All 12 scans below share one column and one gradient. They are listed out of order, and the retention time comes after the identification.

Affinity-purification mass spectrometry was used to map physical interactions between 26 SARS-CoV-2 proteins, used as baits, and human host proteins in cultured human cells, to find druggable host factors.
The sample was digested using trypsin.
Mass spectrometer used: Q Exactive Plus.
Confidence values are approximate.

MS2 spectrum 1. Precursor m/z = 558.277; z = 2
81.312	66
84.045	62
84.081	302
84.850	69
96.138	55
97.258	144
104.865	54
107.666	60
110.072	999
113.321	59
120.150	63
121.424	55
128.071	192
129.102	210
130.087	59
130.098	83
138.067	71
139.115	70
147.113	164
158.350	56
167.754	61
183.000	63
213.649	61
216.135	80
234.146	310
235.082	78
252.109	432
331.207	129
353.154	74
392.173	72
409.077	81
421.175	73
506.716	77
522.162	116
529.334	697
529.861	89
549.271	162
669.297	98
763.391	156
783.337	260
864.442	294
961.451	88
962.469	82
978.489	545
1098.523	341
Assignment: HNTTSQNVSK, probability 99%
Annotation:
81.312	66	unknown
84.045	62	immonium Q-NH3
84.081	302	immonium K-NH3
84.850	69	unknown
96.138	55	unknown
97.258	144	unknown
104.865	54	unknown
107.666	60	unknown
110.072	999	immonium H
113.321	59	unknown
120.150	63	unknown
121.424	55	unknown
128.071	192	unknown
129.102	210	y1-H2O
130.087	59	y1-NH3
130.098	83	unknown
138.067	71	unknown
139.115	70	unknown
147.113	164	y1
158.350	56	unknown
167.754	61	unknown
183.000	63	unknown
213.649	61	unknown
216.135	80	y2-H2O
234.146	310	y2
235.082	78	b2-NH3
252.109	432	b2
331.207	129	unknown
353.154	74	b3
392.173	72	b7++
409.077	81	unknown
421.175	73	unknown
506.716	77	unknown
522.162	116	unknown
529.334	697	unknown
529.861	89	unknown
549.271	162	p-H2O++
669.297	98	b6
763.391	156	y7
783.337	260	b7
864.442	294	y8
961.451	88	y9-NH3
962.469	82	unknown
978.489	545	y9
1098.523	341	unknown
tR = 8.7 min

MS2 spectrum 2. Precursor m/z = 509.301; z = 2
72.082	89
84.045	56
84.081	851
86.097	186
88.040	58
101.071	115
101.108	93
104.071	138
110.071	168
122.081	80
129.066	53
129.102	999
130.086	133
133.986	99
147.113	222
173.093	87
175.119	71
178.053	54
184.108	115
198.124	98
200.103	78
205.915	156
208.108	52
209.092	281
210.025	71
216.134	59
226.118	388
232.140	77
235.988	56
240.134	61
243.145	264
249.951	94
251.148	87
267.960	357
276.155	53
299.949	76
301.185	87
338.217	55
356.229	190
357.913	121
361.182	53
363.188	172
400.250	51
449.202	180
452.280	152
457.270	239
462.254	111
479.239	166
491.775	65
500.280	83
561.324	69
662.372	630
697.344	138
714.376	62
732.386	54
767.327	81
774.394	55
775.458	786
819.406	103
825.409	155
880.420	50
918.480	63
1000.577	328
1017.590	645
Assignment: NKITVVSEK, probability 99%
Annotation:
72.082	89	immonium V
84.045	56	immonium E-H2O
84.081	851	immonium K-NH3
86.097	186	immonium L/I
88.040	58	unknown
101.071	115	unknown
101.108	93	immonium K
104.071	138	unknown
110.071	168	unknown
122.081	80	unknown
129.066	53	unknown
129.102	999	y1-H2O
130.086	133	y1-NH3
133.986	99	unknown
147.113	222	y1
173.093	87	unknown
175.119	71	unknown
178.053	54	unknown
184.108	115	unknown
198.124	98	unknown
200.103	78	unknown
205.915	156	unknown
208.108	52	unknown
209.092	281	unknown
210.025	71	unknown
216.134	59	unknown
226.118	388	b2-NH3
232.140	77	unknown
235.988	56	unknown
240.134	61	unknown
243.145	264	b2
249.951	94	unknown
251.148	87	unknown
267.960	357	unknown
276.155	53	y2
299.949	76	unknown
301.185	87	unknown
338.217	55	b3-H2O
356.229	190	b3
357.913	121	unknown
361.182	53	unknown
363.188	172	y3
400.250	51	unknown
449.202	180	unknown
452.280	152	y8++
457.270	239	b4
462.254	111	y4
479.239	166	unknown
491.775	65	unknown
500.280	83	unknown
561.324	69	y5
662.372	630	y6
697.344	138	unknown
714.376	62	unknown
732.386	54	unknown
767.327	81	unknown
774.394	55	unknown
775.458	786	y7
819.406	103	unknown
825.409	155	unknown
880.420	50	unknown
918.480	63	unknown
1000.577	328	unknown
1017.590	645	p
tR = 13.0 min

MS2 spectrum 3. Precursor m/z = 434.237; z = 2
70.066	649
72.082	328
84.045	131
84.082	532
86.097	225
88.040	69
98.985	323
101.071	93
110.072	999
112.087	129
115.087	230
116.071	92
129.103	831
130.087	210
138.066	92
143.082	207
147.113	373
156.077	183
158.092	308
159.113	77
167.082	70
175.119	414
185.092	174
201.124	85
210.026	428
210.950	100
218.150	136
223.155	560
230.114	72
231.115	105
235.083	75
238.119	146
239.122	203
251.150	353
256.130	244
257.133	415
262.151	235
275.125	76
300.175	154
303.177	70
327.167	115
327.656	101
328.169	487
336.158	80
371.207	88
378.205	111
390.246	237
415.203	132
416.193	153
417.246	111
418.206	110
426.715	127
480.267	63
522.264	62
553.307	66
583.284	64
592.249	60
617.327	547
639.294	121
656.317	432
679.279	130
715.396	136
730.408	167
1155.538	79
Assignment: HIAEAQAK, probability 99%
Annotation:
70.066	649	unknown
72.082	328	unknown
84.045	131	immonium E-H2O
84.082	532	immonium K-NH3
86.097	225	immonium L/I
88.040	69	unknown
98.985	323	unknown
101.071	93	immonium Q
110.072	999	immonium H
112.087	129	unknown
115.087	230	unknown
116.071	92	unknown
129.103	831	y1-H2O
130.087	210	y1-NH3
138.066	92	unknown
143.082	207	unknown
147.113	373	y1
156.077	183	unknown
158.092	308	unknown
159.113	77	unknown
167.082	70	unknown
175.119	414	unknown
185.092	174	unknown
201.124	85	y2-NH3
210.026	428	unknown
210.950	100	unknown
218.150	136	y2
223.155	560	a2
230.114	72	unknown
231.115	105	unknown
235.083	75	unknown
238.119	146	unknown
239.122	203	unknown
251.150	353	b2
256.130	244	unknown
257.133	415	unknown
262.151	235	unknown
275.125	76	unknown
300.175	154	unknown
303.177	70	unknown
327.167	115	unknown
327.656	101	unknown
328.169	487	unknown
336.158	80	unknown
371.207	88	unknown
378.205	111	unknown
390.246	237	unknown
415.203	132	unknown
416.193	153	unknown
417.246	111	y4
418.206	110	unknown
426.715	127	unknown
480.267	63	unknown
522.264	62	b5
553.307	66	unknown
583.284	64	unknown
592.249	60	unknown
617.327	547	y6
639.294	121	unknown
656.317	432	unknown
679.279	130	unknown
715.396	136	unknown
730.408	167	y7
1155.538	79	unknown
tR = 9.3 min

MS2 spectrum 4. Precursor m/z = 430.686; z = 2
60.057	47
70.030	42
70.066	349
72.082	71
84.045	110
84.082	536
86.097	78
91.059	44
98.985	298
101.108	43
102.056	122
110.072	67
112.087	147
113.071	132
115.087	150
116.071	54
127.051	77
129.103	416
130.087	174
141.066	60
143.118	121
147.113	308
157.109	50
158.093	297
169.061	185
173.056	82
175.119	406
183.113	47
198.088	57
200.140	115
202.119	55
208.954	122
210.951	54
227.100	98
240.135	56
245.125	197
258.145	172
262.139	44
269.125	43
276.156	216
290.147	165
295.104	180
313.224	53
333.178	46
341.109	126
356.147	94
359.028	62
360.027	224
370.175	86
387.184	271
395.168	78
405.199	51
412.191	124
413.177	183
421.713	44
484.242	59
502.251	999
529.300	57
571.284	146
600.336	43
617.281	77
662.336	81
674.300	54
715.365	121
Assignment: EGGDPEEK, probability 99%
Annotation:
60.057	47	unknown
70.030	42	unknown
70.066	349	immonium P
72.082	71	unknown
84.045	110	immonium E-H2O
84.082	536	immonium K-NH3
86.097	78	unknown
91.059	44	unknown
98.985	298	unknown
101.108	43	immonium K
102.056	122	a1
110.072	67	unknown
112.087	147	unknown
113.071	132	unknown
115.087	150	unknown
116.071	54	unknown
127.051	77	unknown
129.103	416	y1-H2O
130.087	174	y1-NH3
141.066	60	unknown
143.118	121	unknown
147.113	308	y1
157.109	50	unknown
158.093	297	unknown
169.061	185	b2-H2O
173.056	82	unknown
175.119	406	unknown
183.113	47	unknown
198.088	57	unknown
200.140	115	unknown
202.119	55	unknown
208.954	122	unknown
210.951	54	unknown
227.100	98	unknown
240.135	56	unknown
245.125	197	unknown
258.145	172	y2-H2O
262.139	44	unknown
269.125	43	unknown
276.156	216	y2
290.147	165	unknown
295.104	180	unknown
313.224	53	unknown
333.178	46	unknown
341.109	126	b4-H2O
356.147	94	internal-PEE
359.028	62	unknown
360.027	224	unknown
370.175	86	unknown
387.184	271	y3-H2O
395.168	78	unknown
405.199	51	y3
412.191	124	unknown
413.177	183	unknown
421.713	44	unknown
484.242	59	y4-H2O
502.251	999	y4
529.300	57	unknown
571.284	146	unknown
600.336	43	unknown
617.281	77	y5
662.336	81	unknown
674.300	54	y6
715.365	121	unknown
tR = 9.5 min

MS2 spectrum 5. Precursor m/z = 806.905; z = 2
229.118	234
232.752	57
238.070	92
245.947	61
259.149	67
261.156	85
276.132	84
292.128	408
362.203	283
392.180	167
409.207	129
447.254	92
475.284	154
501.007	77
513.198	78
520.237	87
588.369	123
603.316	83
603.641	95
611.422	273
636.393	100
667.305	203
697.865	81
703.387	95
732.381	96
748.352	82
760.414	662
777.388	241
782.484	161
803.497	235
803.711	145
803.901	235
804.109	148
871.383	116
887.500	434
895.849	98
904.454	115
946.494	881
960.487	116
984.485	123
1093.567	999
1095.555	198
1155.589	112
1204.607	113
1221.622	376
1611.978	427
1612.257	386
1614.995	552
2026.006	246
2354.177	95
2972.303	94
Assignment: DLYQFWGDIITNK, probability 99%
Annotation:
229.118	234	b2
232.752	57	unknown
238.070	92	unknown
245.947	61	unknown
259.149	67	unknown
261.156	85	y2
276.132	84	internal-QF
292.128	408	internal-YQ
362.203	283	y3
392.180	167	b3
409.207	129	unknown
447.254	92	unknown
475.284	154	y4
501.007	77	unknown
513.198	78	unknown
520.237	87	b4
588.369	123	y5
603.316	83	unknown
603.641	95	unknown
611.422	273	unknown
636.393	100	unknown
667.305	203	b5
697.865	81	unknown
703.387	95	y6
732.381	96	unknown
748.352	82	unknown
760.414	662	y7
777.388	241	unknown
782.484	161	unknown
803.497	235	unknown
803.711	145	unknown
803.901	235	unknown
804.109	148	unknown
871.383	116	unknown
887.500	434	unknown
895.849	98	unknown
904.454	115	unknown
946.494	881	y8
960.487	116	unknown
984.485	123	unknown
1093.567	999	y9
1095.555	198	unknown
1155.589	112	unknown
1204.607	113	unknown
1221.622	376	y10
1611.978	427	unknown
1612.257	386	unknown
1614.995	552	unknown
2026.006	246	unknown
2354.177	95	unknown
2972.303	94	unknown
tR = 60.1 min

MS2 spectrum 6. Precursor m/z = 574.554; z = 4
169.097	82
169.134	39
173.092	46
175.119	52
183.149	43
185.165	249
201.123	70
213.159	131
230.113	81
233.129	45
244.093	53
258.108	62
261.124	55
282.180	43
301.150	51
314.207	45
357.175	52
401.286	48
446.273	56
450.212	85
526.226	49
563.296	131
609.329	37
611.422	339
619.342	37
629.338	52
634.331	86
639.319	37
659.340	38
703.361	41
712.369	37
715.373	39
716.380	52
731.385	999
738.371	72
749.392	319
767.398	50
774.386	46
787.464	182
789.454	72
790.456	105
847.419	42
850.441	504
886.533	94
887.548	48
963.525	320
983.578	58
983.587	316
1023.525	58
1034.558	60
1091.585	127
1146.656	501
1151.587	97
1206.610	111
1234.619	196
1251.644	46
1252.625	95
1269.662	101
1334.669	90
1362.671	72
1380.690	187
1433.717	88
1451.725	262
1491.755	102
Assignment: HGYEKPTPIQTQAIPAIMSGR, probability 99%
Annotation:
169.097	82	unknown
169.134	39	unknown
173.092	46	unknown
175.119	52	y1
183.149	43	unknown
185.165	249	unknown
201.123	70	unknown
213.159	131	unknown
230.113	81	unknown
233.129	45	unknown
244.093	53	unknown
258.108	62	unknown
261.124	55	unknown
282.180	43	internal-AIP
301.150	51	internal-TQA
314.207	45	unknown
357.175	52	unknown
401.286	48	unknown
446.273	56	unknown
450.212	85	y4
526.226	49	unknown
563.296	131	y5
609.329	37	unknown
611.422	339	unknown
619.342	37	unknown
629.338	52	unknown
634.331	86	y6
639.319	37	unknown
659.340	38	unknown
703.361	41	unknown
712.369	37	unknown
715.373	39	unknown
716.380	52	unknown
731.385	999	y7
738.371	72	unknown
749.392	319	unknown
767.398	50	unknown
774.386	46	unknown
787.464	182	unknown
789.454	72	unknown
790.456	105	unknown
847.419	42	unknown
850.441	504	unknown
886.533	94	unknown
887.548	48	unknown
963.525	320	unknown
983.578	58	unknown
983.587	316	unknown
1023.525	58	b9
1034.558	60	unknown
1091.585	127	unknown
1146.656	501	unknown
1151.587	97	b10
1206.610	111	unknown
1234.619	196	b11-H2O
1251.644	46	unknown
1252.625	95	b11
1269.662	101	unknown
1334.669	90	unknown
1362.671	72	b12-H2O
1380.690	187	b12
1433.717	88	b13-H2O
1451.725	262	b13
1491.755	102	unknown
tR = 32.0 min

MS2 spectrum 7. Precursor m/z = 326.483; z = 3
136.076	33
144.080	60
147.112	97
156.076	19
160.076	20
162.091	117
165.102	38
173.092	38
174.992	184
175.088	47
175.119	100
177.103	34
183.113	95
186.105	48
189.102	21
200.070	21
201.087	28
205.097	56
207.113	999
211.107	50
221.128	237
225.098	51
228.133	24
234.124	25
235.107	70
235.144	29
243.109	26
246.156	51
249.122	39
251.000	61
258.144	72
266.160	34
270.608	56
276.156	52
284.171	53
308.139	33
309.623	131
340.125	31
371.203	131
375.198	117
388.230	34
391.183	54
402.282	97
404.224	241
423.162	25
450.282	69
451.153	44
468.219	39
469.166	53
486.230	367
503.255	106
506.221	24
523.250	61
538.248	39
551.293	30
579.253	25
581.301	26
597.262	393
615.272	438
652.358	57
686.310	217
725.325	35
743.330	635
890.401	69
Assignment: SFGAEDSHK, probability 99%
Annotation:
136.076	33	unknown
144.080	60	unknown
147.112	97	y1
156.076	19	unknown
160.076	20	unknown
162.091	117	unknown
165.102	38	unknown
173.092	38	internal-AE-CO
174.992	184	unknown
175.088	47	unknown
175.119	100	unknown
177.103	34	y3-H2O++
183.113	95	unknown
186.105	48	y3++
189.102	21	unknown
200.070	21	unknown
201.087	28	internal-AE
205.097	56	internal-FG
207.113	999	a2
211.107	50	unknown
221.128	237	unknown
225.098	51	internal-SH
228.133	24	unknown
234.124	25	unknown
235.107	70	b2
235.144	29	unknown
243.109	26	unknown
246.156	51	unknown
249.122	39	unknown
251.000	61	unknown
258.144	72	unknown
266.160	34	y2-H2O
270.608	56	unknown
276.156	52	unknown
284.171	53	y2
308.139	33	y5++
309.623	131	unknown
340.125	31	internal-DSH
371.203	131	y3
375.198	117	unknown
388.230	34	unknown
391.183	54	unknown
402.282	97	unknown
404.224	241	unknown
423.162	25	unknown
450.282	69	unknown
451.153	44	unknown
468.219	39	y4-H2O
469.166	53	internal-EDSH
486.230	367	y4
503.255	106	unknown
506.221	24	unknown
523.250	61	unknown
538.248	39	unknown
551.293	30	unknown
579.253	25	unknown
581.301	26	unknown
597.262	393	y5-H2O
615.272	438	y5
652.358	57	unknown
686.310	217	y6
725.325	35	y7-H2O
743.330	635	y7
890.401	69	y8
tR = 10.9 min

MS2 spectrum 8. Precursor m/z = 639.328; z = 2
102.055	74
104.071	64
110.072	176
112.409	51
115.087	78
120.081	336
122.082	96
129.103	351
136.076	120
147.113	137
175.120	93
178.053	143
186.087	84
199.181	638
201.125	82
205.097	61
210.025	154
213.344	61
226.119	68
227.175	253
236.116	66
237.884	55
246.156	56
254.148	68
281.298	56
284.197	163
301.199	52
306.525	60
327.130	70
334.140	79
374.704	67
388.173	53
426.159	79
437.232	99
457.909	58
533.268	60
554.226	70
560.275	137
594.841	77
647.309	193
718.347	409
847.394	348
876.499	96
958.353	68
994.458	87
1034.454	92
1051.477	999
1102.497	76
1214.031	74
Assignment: LLGFEANGANGSK, probability 99%
Annotation:
102.055	74	immonium E
104.071	64	unknown
110.072	176	unknown
112.409	51	unknown
115.087	78	unknown
120.081	336	immonium F
122.082	96	unknown
129.103	351	y1-H2O
136.076	120	unknown
147.113	137	y1
175.120	93	unknown
178.053	143	unknown
186.087	84	internal-AN
199.181	638	a2
201.125	82	unknown
205.097	61	internal-GF
210.025	154	unknown
213.344	61	unknown
226.119	68	unknown
227.175	253	b2
236.116	66	unknown
237.884	55	unknown
246.156	56	unknown
254.148	68	unknown
281.298	56	unknown
284.197	163	b3
301.199	52	unknown
306.525	60	unknown
327.130	70	unknown
334.140	79	internal-GFE
374.704	67	unknown
388.173	53	unknown
426.159	79	unknown
437.232	99	unknown
457.909	58	unknown
533.268	60	y6
554.226	70	unknown
560.275	137	unknown
594.841	77	unknown
647.309	193	y7
718.347	409	y8
847.394	348	y9
876.499	96	unknown
958.353	68	unknown
994.458	87	y10
1034.454	92	y11-NH3
1051.477	999	y11
1102.497	76	unknown
1214.031	74	unknown
tR = 29.5 min

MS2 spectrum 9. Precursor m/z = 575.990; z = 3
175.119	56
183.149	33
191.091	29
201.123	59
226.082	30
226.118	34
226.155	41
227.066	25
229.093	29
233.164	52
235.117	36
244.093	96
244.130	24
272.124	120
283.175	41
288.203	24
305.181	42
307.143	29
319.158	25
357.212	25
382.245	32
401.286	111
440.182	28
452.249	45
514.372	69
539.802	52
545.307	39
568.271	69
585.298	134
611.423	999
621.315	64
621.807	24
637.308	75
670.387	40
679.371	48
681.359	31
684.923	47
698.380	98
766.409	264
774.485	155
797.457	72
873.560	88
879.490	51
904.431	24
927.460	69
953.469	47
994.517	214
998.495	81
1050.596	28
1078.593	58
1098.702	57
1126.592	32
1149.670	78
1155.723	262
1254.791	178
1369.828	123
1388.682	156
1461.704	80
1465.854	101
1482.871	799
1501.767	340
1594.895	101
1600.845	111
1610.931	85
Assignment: DQNNVGPKVYPIILR, probability 90%
Annotation:
175.119	56	y1
183.149	33	unknown
191.091	29	unknown
201.123	59	unknown
226.082	30	b2-H2O
226.118	34	unknown
226.155	41	internal-PK
227.066	25	b2-NH3
229.093	29	internal-NN
233.164	52	unknown
235.117	36	unknown
244.093	96	b2
244.130	24	unknown
272.124	120	unknown
283.175	41	internal-GPK
288.203	24	y2
305.181	42	unknown
307.143	29	unknown
319.158	25	unknown
357.212	25	unknown
382.245	32	internal-VGPK
401.286	111	y3
440.182	28	unknown
452.249	45	unknown
514.372	69	y4
539.802	52	unknown
545.307	39	unknown
568.271	69	unknown
585.298	134	unknown
611.423	999	y5
621.315	64	unknown
621.807	24	unknown
637.308	75	unknown
670.387	40	unknown
679.371	48	unknown
681.359	31	unknown
684.923	47	y12++
698.380	98	unknown
766.409	264	unknown
774.485	155	y6
797.457	72	y14-NH3++
873.560	88	y7
879.490	51	unknown
904.431	24	unknown
927.460	69	unknown
953.469	47	unknown
994.517	214	unknown
998.495	81	unknown
1050.596	28	unknown
1078.593	58	unknown
1098.702	57	y9
1126.592	32	unknown
1149.670	78	unknown
1155.723	262	y10
1254.791	178	y11
1369.828	123	unknown
1388.682	156	unknown
1461.704	80	unknown
1465.854	101	y13-NH3
1482.871	799	y13
1501.767	340	unknown
1594.895	101	unknown
1600.845	111	unknown
1610.931	85	y14
tR = 38.4 min

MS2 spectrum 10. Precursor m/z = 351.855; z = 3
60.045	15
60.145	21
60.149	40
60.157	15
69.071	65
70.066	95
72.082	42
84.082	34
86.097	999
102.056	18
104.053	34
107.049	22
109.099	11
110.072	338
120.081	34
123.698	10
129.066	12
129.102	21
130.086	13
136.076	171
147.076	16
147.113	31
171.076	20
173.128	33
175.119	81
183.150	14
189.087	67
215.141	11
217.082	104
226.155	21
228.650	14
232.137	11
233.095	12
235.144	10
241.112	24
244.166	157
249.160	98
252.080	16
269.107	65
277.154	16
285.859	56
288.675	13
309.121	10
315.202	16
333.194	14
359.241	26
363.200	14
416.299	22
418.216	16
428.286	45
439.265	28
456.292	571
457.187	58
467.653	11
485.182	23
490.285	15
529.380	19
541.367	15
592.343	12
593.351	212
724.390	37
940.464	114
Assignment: ISEMHPALR, probability 99%
Annotation:
60.045	15	immonium S
60.145	21	unknown
60.149	40	unknown
60.157	15	unknown
69.071	65	unknown
70.066	95	immonium P
72.082	42	unknown
84.082	34	unknown
86.097	999	immonium L/I
102.056	18	immonium E
104.053	34	immonium M
107.049	22	unknown
109.099	11	unknown
110.072	338	immonium H
120.081	34	unknown
123.698	10	unknown
129.066	12	unknown
129.102	21	unknown
130.086	13	unknown
136.076	171	unknown
147.076	16	unknown
147.113	31	unknown
171.076	20	unknown
173.128	33	a2
175.119	81	y1
183.150	14	unknown
189.087	67	internal-SE-CO
215.141	11	unknown
217.082	104	internal-SE
226.155	21	unknown
228.650	14	y4++
232.137	11	unknown
233.095	12	unknown
235.144	10	unknown
241.112	24	internal-MH-CO
244.166	157	unknown
249.160	98	unknown
252.080	16	unknown
269.107	65	internal-MH
277.154	16	unknown
285.859	56	unknown
288.675	13	unknown
309.121	10	unknown
315.202	16	unknown
333.194	14	unknown
359.241	26	y3
363.200	14	unknown
416.299	22	unknown
418.216	16	y7-H2O++
428.286	45	unknown
439.265	28	y4-NH3
456.292	571	y4
457.187	58	unknown
467.653	11	unknown
485.182	23	internal-SEMH
490.285	15	unknown
529.380	19	unknown
541.367	15	unknown
592.343	12	unknown
593.351	212	y5
724.390	37	y6
940.464	114	y8
tR = 21.6 min

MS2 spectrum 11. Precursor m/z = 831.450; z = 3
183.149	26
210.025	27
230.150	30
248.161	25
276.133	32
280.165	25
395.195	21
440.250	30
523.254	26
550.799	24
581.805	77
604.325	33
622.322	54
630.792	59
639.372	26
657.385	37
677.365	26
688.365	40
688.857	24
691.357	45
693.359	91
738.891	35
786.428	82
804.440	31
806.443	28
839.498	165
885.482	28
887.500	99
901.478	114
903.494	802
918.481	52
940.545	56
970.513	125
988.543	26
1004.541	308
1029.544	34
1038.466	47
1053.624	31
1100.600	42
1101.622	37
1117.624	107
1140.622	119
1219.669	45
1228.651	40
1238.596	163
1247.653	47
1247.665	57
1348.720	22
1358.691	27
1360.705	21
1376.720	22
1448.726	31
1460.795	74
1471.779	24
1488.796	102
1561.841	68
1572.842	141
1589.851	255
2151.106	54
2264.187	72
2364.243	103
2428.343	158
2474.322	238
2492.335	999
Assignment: KTLNSLEDKAFQLTPIAVQM[Oxidation]TK, probability 99%
Annotation:
183.149	26	unknown
210.025	27	unknown
230.150	30	b2
248.161	25	y2
276.133	32	internal-FQ
280.165	25	unknown
395.195	21	y3
440.250	30	b4-NH3
523.254	26	y4
550.799	24	b10++
581.805	77	unknown
604.325	33	unknown
622.322	54	y5
630.792	59	unknown
639.372	26	unknown
657.385	37	b6
677.365	26	unknown
688.365	40	b12++
688.857	24	unknown
691.357	45	unknown
693.359	91	y6
738.891	35	unknown
786.428	82	b7
804.440	31	unknown
806.443	28	y7
839.498	165	y8-CH4SO
885.482	28	y8-H2O
887.500	99	unknown
901.478	114	unknown
903.494	802	y8
918.481	52	y16++
940.545	56	y9-CH4SO
970.513	125	unknown
988.543	26	unknown
1004.541	308	y9
1029.544	34	b9
1038.466	47	unknown
1053.624	31	y10-CH4SO
1100.600	42	b10
1101.622	37	unknown
1117.624	107	y10
1140.622	119	unknown
1219.669	45	a11
1228.651	40	y11-NH3
1238.596	163	unknown
1247.653	47	unknown
1247.665	57	b11
1348.720	22	unknown
1358.691	27	b12-NH3
1360.705	21	unknown
1376.720	22	unknown
1448.726	31	unknown
1460.795	74	unknown
1471.779	24	b13-NH3
1488.796	102	b13
1561.841	68	unknown
1572.842	141	b14-NH3
1589.851	255	b14
2151.106	54	unknown
2264.187	72	unknown
2364.243	103	y21
2428.343	158	unknown
2474.322	238	unknown
2492.335	999	p
tR = 39.6 min

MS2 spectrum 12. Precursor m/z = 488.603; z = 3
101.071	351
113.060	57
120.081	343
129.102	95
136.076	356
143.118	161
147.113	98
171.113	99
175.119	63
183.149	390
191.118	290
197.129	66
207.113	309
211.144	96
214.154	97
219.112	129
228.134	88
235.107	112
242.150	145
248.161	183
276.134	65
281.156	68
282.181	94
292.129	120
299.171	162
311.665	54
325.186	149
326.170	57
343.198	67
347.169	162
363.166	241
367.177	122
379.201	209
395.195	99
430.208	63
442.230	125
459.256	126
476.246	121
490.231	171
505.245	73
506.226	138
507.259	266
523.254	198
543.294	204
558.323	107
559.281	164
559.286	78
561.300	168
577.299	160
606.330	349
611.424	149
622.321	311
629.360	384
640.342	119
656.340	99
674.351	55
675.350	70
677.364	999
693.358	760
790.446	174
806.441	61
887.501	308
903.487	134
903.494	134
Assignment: AFQLTPIAVQM[Oxidation]TK, probability 99%
Annotation:
101.071	351	immonium Q
113.060	57	unknown
120.081	343	immonium F
129.102	95	y1-H2O
136.076	356	unknown
143.118	161	unknown
147.113	98	y1
171.113	99	unknown
175.119	63	unknown
183.149	390	unknown
191.118	290	a2
197.129	66	unknown
207.113	309	unknown
211.144	96	unknown
214.154	97	unknown
219.112	129	b2
228.134	88	unknown
235.107	112	unknown
242.150	145	unknown
248.161	183	y2
276.134	65	unknown
281.156	68	unknown
282.181	94	internal-PIA
292.129	120	unknown
299.171	162	internal-AVQ
311.665	54	y5++
325.186	149	internal-QLT-H2O
326.170	57	unknown
343.198	67	internal-QLT
347.169	162	b3
363.166	241	unknown
367.177	122	unknown
379.201	209	unknown
395.195	99	y3
430.208	63	unknown
442.230	125	unknown
459.256	126	y4-CH4SO
476.246	121	unknown
490.231	171	unknown
505.245	73	y4-H2O
506.226	138	y4-NH3
507.259	266	unknown
523.254	198	y4
543.294	204	b5-H2O
558.323	107	y5-CH4SO
559.281	164	unknown
559.286	78	unknown
561.300	168	b5
577.299	160	unknown
606.330	349	unknown
611.424	149	unknown
622.321	311	y5
629.360	384	y6-CH4SO
640.342	119	b6-H2O
656.340	99	internal-PIAVQM[Oxidation]
674.351	55	unknown
675.350	70	y6-H2O
677.364	999	unknown
693.358	760	y6
790.446	174	unknown
806.441	61	y7
887.501	308	unknown
903.487	134	unknown
903.494	134	y8
tR = 38.2 min